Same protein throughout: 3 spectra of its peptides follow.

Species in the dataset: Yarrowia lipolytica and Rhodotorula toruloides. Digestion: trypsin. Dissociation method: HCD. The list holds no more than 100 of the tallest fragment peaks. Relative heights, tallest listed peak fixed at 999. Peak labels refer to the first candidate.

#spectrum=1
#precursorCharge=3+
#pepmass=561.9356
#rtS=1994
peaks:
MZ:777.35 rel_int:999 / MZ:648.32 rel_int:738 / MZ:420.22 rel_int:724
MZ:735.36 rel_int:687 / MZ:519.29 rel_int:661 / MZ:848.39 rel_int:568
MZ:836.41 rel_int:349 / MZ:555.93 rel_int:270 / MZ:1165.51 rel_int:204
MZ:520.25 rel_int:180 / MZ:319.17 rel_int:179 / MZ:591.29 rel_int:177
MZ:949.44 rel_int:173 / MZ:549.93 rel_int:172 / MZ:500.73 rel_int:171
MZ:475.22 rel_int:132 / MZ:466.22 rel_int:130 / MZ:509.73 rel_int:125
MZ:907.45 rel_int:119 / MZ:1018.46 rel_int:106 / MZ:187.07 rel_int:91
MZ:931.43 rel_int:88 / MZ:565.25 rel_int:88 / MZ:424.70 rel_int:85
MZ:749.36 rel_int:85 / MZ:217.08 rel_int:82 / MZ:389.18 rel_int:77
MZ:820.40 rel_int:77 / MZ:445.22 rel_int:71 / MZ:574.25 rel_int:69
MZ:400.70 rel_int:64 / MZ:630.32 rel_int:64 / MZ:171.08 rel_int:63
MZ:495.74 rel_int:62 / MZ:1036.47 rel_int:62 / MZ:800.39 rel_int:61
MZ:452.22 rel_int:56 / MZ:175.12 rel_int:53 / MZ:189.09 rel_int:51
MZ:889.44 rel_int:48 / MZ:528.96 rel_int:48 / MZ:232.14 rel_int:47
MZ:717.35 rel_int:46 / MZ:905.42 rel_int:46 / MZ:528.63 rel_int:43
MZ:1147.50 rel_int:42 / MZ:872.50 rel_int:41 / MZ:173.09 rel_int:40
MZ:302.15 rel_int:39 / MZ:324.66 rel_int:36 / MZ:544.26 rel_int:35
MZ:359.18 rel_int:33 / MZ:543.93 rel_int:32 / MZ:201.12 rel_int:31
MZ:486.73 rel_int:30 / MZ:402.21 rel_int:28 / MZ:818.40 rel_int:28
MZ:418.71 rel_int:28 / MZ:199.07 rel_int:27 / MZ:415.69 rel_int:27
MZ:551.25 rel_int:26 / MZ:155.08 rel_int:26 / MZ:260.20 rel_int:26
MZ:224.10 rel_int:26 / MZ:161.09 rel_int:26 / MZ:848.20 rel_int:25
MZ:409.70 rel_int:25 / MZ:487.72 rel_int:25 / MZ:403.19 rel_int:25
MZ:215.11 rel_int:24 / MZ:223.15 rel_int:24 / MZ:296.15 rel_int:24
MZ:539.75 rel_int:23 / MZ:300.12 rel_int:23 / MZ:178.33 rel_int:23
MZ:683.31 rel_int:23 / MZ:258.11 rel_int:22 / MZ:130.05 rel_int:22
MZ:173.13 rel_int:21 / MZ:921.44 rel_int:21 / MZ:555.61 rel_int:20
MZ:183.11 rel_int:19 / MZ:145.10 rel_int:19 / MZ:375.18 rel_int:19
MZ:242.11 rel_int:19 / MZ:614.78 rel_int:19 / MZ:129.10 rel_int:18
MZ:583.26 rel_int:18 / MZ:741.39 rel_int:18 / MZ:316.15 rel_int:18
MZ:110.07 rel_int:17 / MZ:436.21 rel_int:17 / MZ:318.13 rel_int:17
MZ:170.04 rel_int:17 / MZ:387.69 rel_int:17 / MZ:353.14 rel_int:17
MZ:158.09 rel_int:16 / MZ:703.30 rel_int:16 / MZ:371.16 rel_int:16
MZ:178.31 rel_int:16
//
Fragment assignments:
b7: 777.35
y4: 420.22
y7: 735.36
y5: 519.29
b8: 848.39
y8: 836.41
parent-H2O+++: 555.93
b11: 1165.51
b4: 520.25
y3: 319.17
b5: 591.29
b9: 949.44
b9++: 475.22
b9-H2O++: 466.22
b10-H2O++: 509.73
y9: 907.45
b10-H2O: 1018.46
internal-DA: 187.07
b9-H2O: 931.43
b8++: 424.70
a7: 749.36
internal-TD: 217.08
b7++: 389.18
a8: 820.40
y9-H2O++: 445.22
y6-H2O: 630.32
internal-TS-H2O: 171.08
b10: 1036.47
y1: 175.12
internal-TS: 189.09
y9-H2O: 889.44
y2: 232.14
y7-H2O: 717.35
b11-H2O: 1147.50
internal-AT: 173.09
y3-NH3: 302.15
b6++: 324.66
y7-H2O++: 359.18
internal-VT: 201.12
y4-H2O: 402.21
y8-H2O: 818.40
y8++: 418.71
internal-TD-H2O: 199.07
b8-H2O++: 415.69
internal-AT-H2O: 155.08
internal-TS-CO: 161.09
y8-H2O++: 409.70
y4-NH3: 403.19
y2-NH3: 215.11
b5++: 296.15
internal-TSE-H2O: 300.12
internal-AGE: 258.11
internal-VT-CO: 173.13
a9: 921.44
internal-VT-H2O: 183.11
internal-AT-CO: 145.10
b11++: 583.26
y6-NH3++: 316.15
internal-TSE: 318.13
y1-NH3: 158.09
What it could be:
  RFTDAGEATSEVTSGR (prob. 0.99)

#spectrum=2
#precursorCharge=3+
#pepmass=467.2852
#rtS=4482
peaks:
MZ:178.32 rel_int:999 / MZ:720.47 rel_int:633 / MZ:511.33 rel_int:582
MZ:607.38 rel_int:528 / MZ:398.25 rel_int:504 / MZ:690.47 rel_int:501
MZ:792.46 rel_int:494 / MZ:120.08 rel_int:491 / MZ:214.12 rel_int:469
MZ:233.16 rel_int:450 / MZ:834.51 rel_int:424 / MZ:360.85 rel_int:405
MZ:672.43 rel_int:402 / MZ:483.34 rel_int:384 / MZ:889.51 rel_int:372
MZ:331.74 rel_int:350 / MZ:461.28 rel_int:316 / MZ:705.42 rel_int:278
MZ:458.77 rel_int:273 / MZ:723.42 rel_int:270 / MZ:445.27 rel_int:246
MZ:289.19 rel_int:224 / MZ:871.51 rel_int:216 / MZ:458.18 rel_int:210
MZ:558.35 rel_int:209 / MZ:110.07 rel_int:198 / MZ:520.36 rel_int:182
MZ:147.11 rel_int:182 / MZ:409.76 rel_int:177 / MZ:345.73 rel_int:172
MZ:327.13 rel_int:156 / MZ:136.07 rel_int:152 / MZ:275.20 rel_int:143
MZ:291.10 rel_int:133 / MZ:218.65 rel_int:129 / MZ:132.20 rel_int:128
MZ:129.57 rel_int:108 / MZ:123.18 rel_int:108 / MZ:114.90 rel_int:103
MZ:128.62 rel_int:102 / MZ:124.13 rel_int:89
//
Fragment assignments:
b4: 511.33
b3: 398.25
y7: 792.46
imm(F): 120.08
a4: 483.34
y8: 889.51
parent-H2O+++: 461.28
y6: 705.42
y8++: 445.27
y8-H2O: 871.51
y5: 558.35
y1: 147.11
What it could be:
  RLQLPSFLQAVK (prob. 0.99)

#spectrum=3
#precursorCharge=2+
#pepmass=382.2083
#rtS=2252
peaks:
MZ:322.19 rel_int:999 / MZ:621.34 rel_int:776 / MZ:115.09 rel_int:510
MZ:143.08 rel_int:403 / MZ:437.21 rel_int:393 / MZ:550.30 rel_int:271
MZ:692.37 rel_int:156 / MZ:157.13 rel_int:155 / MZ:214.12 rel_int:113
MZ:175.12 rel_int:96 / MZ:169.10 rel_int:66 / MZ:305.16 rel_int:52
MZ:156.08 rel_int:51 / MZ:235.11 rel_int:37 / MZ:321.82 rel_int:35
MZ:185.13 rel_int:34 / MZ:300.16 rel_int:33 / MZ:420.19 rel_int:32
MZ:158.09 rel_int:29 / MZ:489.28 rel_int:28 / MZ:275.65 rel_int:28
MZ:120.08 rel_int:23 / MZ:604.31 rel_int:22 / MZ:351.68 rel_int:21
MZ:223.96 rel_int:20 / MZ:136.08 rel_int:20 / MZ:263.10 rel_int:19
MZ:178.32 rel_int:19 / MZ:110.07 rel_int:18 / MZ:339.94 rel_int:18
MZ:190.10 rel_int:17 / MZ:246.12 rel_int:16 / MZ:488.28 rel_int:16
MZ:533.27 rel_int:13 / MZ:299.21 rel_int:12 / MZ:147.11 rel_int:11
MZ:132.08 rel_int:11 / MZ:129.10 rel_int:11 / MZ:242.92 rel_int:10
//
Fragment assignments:
y2: 322.19
y5: 621.34
a2: 115.09
b2: 143.08
y3: 437.21
y4: 550.30
y6: 692.37
internal-AI-CO: 157.13
b3: 214.12
y1: 175.12
y2-NH3: 305.16
internal-DF-CO: 235.11
internal-AI: 185.13
internal-AID: 300.16
y3-NH3: 420.19
y1-NH3: 158.09
y4++: 275.65
imm(F): 120.08
y5-NH3: 604.31
internal-DF: 263.10
y4-NH3: 533.27
What it could be:
  AAAIDFR (prob. 0.99)

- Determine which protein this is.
  BY PROTMAP: gi|472582658|gb|EMS20336.1| 3-methyl-2-oxobutanoate hydroxymethyltransferase [Rhodosporidium toruloides NP11] gi|647399021|emb|CDR43385.1| RHTO0S08e01156g1_1 [Rhodosporidium toruloides] (FGENESH: predicted gene_5.303, A0A0K3CEB1, Rhodotorula toruloides).

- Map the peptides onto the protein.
  RFTDAGEATSEVTSGR (221-236), RLQLPSFLQAVK (407-418), AAAIDFR (599-605).

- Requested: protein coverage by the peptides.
  covered=35; length=688 residues; coverage=5%